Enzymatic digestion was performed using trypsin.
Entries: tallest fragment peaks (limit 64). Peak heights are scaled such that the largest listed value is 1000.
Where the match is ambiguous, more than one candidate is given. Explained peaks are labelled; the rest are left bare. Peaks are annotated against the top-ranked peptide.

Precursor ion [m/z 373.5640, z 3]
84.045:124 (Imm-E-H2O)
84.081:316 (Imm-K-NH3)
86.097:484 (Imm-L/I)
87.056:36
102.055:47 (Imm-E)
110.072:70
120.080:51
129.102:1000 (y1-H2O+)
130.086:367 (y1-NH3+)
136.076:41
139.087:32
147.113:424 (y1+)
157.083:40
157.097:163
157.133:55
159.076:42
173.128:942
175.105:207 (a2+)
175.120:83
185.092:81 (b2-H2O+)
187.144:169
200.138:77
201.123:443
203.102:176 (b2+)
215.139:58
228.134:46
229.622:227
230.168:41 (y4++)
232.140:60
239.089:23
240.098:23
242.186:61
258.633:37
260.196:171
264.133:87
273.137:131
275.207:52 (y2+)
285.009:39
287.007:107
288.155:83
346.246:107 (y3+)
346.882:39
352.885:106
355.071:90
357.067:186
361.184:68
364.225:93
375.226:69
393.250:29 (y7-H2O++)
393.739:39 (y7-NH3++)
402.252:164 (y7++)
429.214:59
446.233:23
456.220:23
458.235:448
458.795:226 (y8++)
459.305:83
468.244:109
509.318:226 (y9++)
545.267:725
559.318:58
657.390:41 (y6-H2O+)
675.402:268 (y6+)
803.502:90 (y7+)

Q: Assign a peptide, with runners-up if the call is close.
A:
1. TTLKSELAKK, almost certain, 99%

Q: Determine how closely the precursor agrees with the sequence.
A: From the calculated m/z, 373.5642, an error of -0.4 ppm follows.